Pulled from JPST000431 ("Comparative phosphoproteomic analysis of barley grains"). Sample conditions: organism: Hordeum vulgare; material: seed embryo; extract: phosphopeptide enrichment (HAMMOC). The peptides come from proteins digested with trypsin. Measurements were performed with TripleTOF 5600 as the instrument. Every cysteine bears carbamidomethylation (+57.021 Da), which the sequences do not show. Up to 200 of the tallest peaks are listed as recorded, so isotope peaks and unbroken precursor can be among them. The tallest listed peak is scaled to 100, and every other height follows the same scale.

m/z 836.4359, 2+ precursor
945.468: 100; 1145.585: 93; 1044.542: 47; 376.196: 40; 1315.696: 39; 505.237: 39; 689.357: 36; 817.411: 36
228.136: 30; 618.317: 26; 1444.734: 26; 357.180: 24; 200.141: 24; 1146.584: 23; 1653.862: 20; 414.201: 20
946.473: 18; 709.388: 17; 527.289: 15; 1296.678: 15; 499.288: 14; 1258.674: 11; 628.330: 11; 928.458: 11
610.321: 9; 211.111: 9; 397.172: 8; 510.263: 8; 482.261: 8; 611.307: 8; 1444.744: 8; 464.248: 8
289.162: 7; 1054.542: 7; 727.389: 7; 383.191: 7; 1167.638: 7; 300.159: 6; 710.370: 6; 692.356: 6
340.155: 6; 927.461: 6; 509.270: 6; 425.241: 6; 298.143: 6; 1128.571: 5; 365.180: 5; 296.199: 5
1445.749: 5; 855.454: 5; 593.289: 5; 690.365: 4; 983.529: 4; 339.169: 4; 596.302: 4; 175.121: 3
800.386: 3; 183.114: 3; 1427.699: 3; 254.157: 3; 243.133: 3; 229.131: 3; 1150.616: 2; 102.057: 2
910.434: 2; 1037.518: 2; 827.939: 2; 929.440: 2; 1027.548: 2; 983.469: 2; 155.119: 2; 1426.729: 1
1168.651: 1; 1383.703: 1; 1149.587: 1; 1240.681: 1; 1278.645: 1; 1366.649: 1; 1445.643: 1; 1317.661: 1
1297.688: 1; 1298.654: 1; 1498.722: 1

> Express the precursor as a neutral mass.
M = (m/z − 1.00728) × 2 = 1670.857 Da.

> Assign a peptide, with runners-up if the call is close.
1) NLEGLTVQQALESNR (prob. 0.99)

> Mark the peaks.
y1 = 175.121; a2 = 200.141; b2-NH3 = 211.111; b2 = 228.136; int. LE = 243.133; y2 = 289.162; b3-H2O = 339.169; b3-NH3 = 340.155; b3 = 357.180; y3 = 376.196; b4-NH3 = 397.172; b4 = 414.201; a5 = 499.288; y4 = 505.237; b5-H2O = 509.270; b5-NH3 = 510.263; b5 = 527.289; b6-H2O = 610.321; b6-NH3 = 611.307; y5 = 618.317; b6 = 628.330; y6 = 689.357; y6 13C = 690.365; b7-H2O = 709.388; b7-NH3 = 710.370; b7 = 727.389; y7-NH3 = 800.386; y7 = 817.411; parent-NH3 2+ = 827.939; b8 = 855.454; y8-H2O = 927.461; y8-NH3 = 928.458; y8 = 945.468; y8 13C = 946.473; b9 = 983.529; b10-NH3 = 1037.518; y9 = 1044.542; b10 = 1054.542; y10-NH3 = 1128.571; y10 = 1145.585; y10 13C = 1146.584; b11-NH3 = 1150.616; b11 = 1167.638; b11 13C = 1168.651; y11-H2O = 1240.681; y11 = 1258.674; b12-H2O = 1278.645; b12 = 1296.678; b12 13C = 1297.688; y12-NH3 = 1298.654; y12 = 1315.696; b13 = 1383.703; y13-H2O = 1426.729; y13-NH3 = 1427.699; y13 = 1444.734; y13 13C = 1445.749

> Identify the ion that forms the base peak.
m/z 945.468 is y8: the last 8 residues (QQALESNR), charge 1+.

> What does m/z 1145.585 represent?
mz=1145.585; ion=y10; description=the last 10 residues (TVQQALESNR), charge 1+

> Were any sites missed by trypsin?
Zero.

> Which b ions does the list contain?
b2, b3, b4, b5, b6, b7, b8, b9, b10, b11, b12 and b13.